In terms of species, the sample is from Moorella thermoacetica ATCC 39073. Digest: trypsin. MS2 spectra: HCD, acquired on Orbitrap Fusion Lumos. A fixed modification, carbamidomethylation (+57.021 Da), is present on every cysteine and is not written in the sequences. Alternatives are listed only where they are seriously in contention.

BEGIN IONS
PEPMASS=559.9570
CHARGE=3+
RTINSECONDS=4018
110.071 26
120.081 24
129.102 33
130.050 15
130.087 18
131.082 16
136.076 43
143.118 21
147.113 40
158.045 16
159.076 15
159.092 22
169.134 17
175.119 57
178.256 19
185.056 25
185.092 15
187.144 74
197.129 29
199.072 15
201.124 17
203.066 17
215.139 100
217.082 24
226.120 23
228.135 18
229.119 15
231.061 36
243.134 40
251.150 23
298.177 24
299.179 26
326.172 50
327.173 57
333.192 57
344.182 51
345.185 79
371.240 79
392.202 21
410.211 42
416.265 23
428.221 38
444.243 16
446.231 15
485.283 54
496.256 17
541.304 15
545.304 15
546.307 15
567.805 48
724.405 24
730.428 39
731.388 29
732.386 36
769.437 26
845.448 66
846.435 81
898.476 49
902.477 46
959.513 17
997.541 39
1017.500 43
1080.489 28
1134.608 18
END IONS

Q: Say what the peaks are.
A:
imm(H)	110.071
y1	175.119
a2	203.066
b2	231.061
y3	371.240
y4	485.283
y10++	567.805
y13++	724.405
y7	769.437
y8	898.476
y9	997.541
b10	1080.489
y10	1134.608

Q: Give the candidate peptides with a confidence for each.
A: N(+0.98)DSIIHVEGNLNPVR
Conf.: 0.95
Other contenders: nothing close